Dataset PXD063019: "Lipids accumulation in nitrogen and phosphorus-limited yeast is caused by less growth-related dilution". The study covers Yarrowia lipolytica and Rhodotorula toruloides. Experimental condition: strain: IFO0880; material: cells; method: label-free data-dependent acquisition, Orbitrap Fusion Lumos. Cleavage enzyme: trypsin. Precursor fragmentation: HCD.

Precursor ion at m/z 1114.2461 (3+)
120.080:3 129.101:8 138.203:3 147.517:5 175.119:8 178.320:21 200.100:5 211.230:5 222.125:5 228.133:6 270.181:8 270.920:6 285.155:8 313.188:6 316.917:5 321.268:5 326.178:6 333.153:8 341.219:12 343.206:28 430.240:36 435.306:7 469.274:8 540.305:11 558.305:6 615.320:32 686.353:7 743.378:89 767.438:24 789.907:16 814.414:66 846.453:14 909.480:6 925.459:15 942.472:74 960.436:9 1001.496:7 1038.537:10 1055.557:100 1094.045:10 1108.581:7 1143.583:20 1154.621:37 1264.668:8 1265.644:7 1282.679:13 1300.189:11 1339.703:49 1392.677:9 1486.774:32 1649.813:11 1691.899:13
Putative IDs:
1) GVLAQAQVKPDQVEDLYFGQVLQAGAGQSPAR - 99%
Mods: none
Elemental formula: C147H234N42O47
Explained intensity: 90%
Backbone bonds with an ion: 21 of 31
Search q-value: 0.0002
Peak assignments:
120.080	imm F
129.101	a2
175.119	y1
200.100	AQ internal
228.133	QV internal
270.181	b3
285.155	GQV internal
313.188	LAQ internal
326.178	y3-NH3
333.153	FGQ internal
341.219	b4
343.206	y3
430.240	y4
469.274	b5
540.305	b6
558.305	y5
615.320	y6
686.353	y7
743.378	y8
767.438	b8
789.907	b15++
814.414	y9
846.453	b16++
925.459	y10-NH3
942.472	y10
1038.537	y11-NH3
1055.557	y11
1094.045	b20++
1108.581	p-NH3+++
1143.583	b21++
1154.621	y12
1264.668	y13-H2O
1265.644	y13-NH3
1282.679	y13
1339.703	y14
1392.677	y26-NH3++
1486.774	y15
1649.813	y16
1691.899	b16